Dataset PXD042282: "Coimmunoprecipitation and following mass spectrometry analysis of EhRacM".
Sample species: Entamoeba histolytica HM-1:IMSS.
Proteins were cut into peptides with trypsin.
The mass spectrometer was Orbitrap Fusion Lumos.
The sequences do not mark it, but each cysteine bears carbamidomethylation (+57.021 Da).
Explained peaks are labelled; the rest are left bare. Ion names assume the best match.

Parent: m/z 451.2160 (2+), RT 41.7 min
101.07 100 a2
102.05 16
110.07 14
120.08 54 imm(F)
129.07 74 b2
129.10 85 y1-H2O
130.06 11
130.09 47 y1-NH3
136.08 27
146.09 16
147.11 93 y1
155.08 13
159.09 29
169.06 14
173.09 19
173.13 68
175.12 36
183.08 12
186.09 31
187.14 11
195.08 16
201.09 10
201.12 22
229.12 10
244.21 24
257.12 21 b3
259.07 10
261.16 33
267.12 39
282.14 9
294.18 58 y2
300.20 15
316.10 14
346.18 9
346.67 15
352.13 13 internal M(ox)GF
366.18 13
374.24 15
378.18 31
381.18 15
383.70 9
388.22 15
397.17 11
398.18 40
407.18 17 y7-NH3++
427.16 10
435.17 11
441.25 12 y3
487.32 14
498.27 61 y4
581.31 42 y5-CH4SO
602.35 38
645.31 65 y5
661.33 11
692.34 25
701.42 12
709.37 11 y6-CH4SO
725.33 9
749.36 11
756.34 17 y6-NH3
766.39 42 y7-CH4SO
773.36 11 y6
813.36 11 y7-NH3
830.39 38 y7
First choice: AGQM(ox)GFFK
Assignment confidence: 0.99
Formula: C41H60N10O11S | Calculated mass: 900.4164 Da | Precursor error: +1.2 ppm | Explained intensity: 51% | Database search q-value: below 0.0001 | Stretches of unproven order: none